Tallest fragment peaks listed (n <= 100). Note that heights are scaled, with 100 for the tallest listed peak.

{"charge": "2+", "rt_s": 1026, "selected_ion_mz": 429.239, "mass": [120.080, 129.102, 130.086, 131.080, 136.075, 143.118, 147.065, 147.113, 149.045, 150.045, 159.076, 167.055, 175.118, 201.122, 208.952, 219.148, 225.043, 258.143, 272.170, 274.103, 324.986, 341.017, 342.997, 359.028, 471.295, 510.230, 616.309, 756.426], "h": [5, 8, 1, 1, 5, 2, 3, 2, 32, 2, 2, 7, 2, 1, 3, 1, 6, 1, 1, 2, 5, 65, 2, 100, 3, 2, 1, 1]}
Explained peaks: 147.113 [y1]; 471.295 [y4]; 756.426 [y7]; 159.076 [b2]; 274.103 [b3]; 129.102 [y1-H2O]; 130.086 [y1-NH3]; 258.143 [y2-NH3]; 131.080 [a2]
Possible peptides:
1. TGDLPVQK [fairly high]
PTMs: none
Chemical formula: C37H64N10O13
Monoisotopic mass: 856.4654 Da
Bond coverage: 5 of 7
Neutral mass: 856.463 Da
Residues whose order the peaks leave open: P5-Q7

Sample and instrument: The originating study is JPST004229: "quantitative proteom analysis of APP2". Source organism: Arabidopsis thaliana. Enzyme used for proteolysis: trypsin. The mass spectrometer used was Orbitrap Exploris 480, with HCD as the fragmentation method.